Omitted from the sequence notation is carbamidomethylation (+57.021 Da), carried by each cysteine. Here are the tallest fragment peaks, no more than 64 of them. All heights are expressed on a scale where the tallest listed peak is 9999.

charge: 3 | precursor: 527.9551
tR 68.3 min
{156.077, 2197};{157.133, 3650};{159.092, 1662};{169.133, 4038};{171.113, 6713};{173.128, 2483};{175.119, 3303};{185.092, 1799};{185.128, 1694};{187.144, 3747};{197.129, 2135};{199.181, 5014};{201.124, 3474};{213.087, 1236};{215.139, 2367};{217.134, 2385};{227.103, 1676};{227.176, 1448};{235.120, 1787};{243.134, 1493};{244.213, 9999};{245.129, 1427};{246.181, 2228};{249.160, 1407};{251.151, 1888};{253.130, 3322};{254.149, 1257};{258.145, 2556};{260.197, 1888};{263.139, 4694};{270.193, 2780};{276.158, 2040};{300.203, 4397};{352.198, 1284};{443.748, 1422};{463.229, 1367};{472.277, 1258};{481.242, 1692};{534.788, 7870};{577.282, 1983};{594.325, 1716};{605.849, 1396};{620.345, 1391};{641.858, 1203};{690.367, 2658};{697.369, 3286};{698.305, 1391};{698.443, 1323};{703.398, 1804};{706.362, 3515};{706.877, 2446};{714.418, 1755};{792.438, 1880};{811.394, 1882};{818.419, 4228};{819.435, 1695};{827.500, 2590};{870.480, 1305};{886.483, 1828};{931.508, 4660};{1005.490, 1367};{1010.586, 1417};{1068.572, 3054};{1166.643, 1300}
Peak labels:
y2	276.158
y6	703.398
y6²⁺	352.198
y7	818.419
y8	931.508
y9	1068.572
y9²⁺	534.788
y11²⁺	641.858
y12²⁺	706.362
b2	171.113
y2-H2O	258.145
y12-H2O²⁺	697.369
internal-ETLH	481.242
Suggested sequence: GLETLHIDINSLEK (prob. 0.99)
Modified residues: none; Molecular formula: C69H116N18O24; Monoisotopic mass: 1580.8410 Da; Precursor mass error: +1.6 ppm; Explained intensity: 27%; Bonds covered: 7 of 13; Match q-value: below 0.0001; Protein match: Leucine-rich repeat containing protein (EHI_058070, B1N484); Residues: 62-75; Taxon: Entamoeba histolytica; Measured neutral mass: 1580.843 Da; Stretches of unproven order: G1-L2, T4-L5, I9-L12, E13-K14

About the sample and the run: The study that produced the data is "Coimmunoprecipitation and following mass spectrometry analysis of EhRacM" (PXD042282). The biological source of the sample is Entamoeba histolytica HM-1:IMSS. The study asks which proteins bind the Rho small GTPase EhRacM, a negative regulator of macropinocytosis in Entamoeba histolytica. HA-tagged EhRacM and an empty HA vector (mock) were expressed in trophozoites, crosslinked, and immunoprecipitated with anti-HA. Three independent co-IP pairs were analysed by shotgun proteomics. Digestion enzyme: trypsin. Tandem mass spectra were obtained on Orbitrap Fusion Lumos.